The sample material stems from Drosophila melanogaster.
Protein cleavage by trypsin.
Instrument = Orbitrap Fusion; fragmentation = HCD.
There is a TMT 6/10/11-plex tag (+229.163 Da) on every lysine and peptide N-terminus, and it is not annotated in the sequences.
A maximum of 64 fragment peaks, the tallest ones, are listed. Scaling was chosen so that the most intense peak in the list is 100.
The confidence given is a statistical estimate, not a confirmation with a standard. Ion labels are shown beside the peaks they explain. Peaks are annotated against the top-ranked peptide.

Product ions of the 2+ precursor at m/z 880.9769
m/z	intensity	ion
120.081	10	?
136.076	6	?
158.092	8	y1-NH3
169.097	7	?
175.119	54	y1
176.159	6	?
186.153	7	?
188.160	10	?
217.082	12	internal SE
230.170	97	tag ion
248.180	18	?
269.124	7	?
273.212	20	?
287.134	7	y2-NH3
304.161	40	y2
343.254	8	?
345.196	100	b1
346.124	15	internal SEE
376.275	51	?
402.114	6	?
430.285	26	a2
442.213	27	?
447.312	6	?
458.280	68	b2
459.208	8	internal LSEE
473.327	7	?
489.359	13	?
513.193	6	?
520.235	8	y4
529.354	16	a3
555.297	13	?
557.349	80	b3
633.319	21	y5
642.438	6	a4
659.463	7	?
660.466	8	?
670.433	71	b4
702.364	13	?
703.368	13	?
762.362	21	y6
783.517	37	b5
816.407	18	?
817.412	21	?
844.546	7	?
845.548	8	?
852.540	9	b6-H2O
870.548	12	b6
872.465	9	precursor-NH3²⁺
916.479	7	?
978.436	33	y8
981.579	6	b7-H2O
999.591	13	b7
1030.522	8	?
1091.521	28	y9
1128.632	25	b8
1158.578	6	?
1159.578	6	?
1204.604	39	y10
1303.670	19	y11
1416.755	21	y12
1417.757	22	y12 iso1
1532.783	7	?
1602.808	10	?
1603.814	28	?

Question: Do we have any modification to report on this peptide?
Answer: Modifications to report: none.

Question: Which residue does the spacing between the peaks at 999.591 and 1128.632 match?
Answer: The residue matching the gap of 129.041 is glutamate (E), residue mass 129.043.

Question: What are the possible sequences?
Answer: DLVLLSEELSEER
Confidence: 0.99
Competing matches: -